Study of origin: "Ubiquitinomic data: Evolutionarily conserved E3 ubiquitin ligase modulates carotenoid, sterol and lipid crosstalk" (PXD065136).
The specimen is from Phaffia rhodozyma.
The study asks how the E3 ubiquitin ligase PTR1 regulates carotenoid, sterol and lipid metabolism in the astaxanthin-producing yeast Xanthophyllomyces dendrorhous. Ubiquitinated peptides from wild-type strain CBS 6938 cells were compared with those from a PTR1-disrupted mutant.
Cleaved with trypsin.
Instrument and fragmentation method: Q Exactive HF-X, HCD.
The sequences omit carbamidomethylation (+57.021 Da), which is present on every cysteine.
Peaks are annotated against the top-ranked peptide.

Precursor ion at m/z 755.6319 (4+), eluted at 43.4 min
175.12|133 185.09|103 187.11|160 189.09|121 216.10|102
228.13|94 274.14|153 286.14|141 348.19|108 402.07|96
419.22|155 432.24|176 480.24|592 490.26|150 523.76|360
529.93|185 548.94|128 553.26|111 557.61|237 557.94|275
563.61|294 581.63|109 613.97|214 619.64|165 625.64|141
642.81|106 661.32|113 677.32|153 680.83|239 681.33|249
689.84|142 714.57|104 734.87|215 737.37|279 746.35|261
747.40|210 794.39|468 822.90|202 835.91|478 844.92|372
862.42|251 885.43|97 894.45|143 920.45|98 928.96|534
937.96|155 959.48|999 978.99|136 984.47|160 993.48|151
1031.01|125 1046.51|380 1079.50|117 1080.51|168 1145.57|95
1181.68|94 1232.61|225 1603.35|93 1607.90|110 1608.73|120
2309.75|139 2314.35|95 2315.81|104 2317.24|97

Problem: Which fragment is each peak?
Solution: y4 = 348.19, y5 = 419.22, y6 = 490.26, y9 = 747.40, y10 = 862.42, y11 = 959.48, y11++ = 480.24, y12 = 1046.51, y12++ = 523.76, y13 = 1145.57, y14 = 1232.61, b11++ = 680.83, b12++ = 737.37, b13++ = 794.39, b13+++ = 529.93, b14++ = 844.92, b14+++ = 563.61, b15++ = 894.45, b16++ = 937.96, b16+++ = 625.64, b18++ = 1031.01, b26+++ = 920.45, y2-NH3 = 187.11, b7-NH3 = 885.43, b14-H2O++ = 835.91, b16-H2O++ = 928.96, b17-NH3++ = 978.99, internal SP = 185.09, internal TN = 216.10, internal IN = 228.13, internal SVS = 274.14, b11++ 13C = 681.33

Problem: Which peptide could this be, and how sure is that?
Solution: LK(gg)TNHHGHTGYINTVSVSPDGSLAASGGK
Probability: 99%

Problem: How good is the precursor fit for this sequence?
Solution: Computed m/z 755.6300, giving +2.6 ppm error.

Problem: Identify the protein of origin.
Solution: G protein beta subunit-like protein (A0A0F7SLI5), residues 213 to 241.

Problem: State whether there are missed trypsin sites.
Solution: There are none.